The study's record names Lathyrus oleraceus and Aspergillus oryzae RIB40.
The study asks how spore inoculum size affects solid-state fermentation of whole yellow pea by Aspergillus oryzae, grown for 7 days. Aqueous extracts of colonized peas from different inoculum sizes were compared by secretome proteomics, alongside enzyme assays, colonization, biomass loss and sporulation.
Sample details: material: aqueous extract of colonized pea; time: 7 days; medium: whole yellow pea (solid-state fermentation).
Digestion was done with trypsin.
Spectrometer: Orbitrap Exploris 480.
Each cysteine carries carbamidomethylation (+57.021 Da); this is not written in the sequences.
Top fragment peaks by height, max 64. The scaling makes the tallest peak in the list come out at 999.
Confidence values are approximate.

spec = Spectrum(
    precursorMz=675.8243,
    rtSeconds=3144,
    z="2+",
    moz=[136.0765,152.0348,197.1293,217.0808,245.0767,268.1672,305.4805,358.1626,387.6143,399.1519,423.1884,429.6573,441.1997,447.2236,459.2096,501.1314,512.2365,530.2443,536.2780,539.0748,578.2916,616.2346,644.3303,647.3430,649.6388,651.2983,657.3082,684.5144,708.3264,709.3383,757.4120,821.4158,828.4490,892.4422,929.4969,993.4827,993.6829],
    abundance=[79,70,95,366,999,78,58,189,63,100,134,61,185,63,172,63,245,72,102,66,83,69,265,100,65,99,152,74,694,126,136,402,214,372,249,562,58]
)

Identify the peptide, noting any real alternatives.
1. DEITAIGDLM(ox)EK | 0.99

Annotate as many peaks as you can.
b2 = 245.0767; y6 = 708.3264; y9 = 993.4827; y7 = 821.4158; y8 = 892.4422; a2 = 217.0808; y9-CH4SO = 929.4969; b5-H2O = 512.2365; y8-CH4SO = 828.4490; b3 = 358.1626; b4-H2O = 441.1997; b4 = 459.2096; y7-CH4SO = 757.4120; y3 = 423.1884; y4 = 536.2780; y5 = 651.2983; b5 = 530.2443